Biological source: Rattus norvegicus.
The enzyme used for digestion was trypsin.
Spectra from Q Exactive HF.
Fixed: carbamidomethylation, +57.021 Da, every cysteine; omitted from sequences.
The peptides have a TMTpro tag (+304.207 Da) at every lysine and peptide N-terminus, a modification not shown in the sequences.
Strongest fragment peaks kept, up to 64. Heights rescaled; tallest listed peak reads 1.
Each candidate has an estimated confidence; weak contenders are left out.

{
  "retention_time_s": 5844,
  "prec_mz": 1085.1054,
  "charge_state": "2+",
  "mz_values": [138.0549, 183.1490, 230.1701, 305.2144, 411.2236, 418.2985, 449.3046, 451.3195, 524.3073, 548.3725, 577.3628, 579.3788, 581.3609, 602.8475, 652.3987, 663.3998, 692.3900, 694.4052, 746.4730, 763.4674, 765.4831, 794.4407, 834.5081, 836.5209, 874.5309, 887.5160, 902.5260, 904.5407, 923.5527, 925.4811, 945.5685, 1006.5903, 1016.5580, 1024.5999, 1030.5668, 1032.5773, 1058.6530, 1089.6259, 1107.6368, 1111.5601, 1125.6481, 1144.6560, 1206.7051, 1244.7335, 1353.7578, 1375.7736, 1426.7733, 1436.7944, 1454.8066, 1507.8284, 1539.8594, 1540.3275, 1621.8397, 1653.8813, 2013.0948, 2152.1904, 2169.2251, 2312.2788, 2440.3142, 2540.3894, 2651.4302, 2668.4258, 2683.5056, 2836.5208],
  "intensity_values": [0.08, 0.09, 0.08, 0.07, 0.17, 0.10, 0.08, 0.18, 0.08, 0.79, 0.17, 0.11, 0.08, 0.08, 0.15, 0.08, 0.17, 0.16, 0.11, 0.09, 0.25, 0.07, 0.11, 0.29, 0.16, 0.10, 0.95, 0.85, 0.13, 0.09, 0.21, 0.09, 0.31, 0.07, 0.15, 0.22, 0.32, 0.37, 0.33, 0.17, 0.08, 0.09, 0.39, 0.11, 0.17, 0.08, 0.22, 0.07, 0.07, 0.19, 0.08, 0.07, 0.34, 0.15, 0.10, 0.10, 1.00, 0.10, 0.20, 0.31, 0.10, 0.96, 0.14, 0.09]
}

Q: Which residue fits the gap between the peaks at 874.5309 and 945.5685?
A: A difference of 71.0376 is observed; it matches alanine (A), residue mass 71.0371.

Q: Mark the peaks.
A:
y1 +K 451.3195
y2 +P 548.3725
y3 +D 663.3998
y4 +M 794.4407
y5 +M 925.4811
y6 +W 1111.5601
b1 +I 418.2985
b4 +NTL 746.4730
b5 +Q 874.5309
b6 +A 945.5685
b7 +I 1058.6530
b8 +W 1244.7335
b9 +M 1375.7736
b11 +MD 1621.8397
tag ion 305.2144

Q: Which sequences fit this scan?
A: INTLQAIWMMDPK
P(correct): 99%

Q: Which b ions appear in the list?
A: b1, b4, b5, b6, b7, b8, b9 and b11.

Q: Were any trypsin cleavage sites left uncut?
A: No, none.

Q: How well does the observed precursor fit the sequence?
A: That is an error of -0.9 ppm, since the calculated m/z is 1085.1064.

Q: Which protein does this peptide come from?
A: Heat shock protein 75 kDa, mitochondrial (Trap1, Q5XHZ0), residues 294 to 306.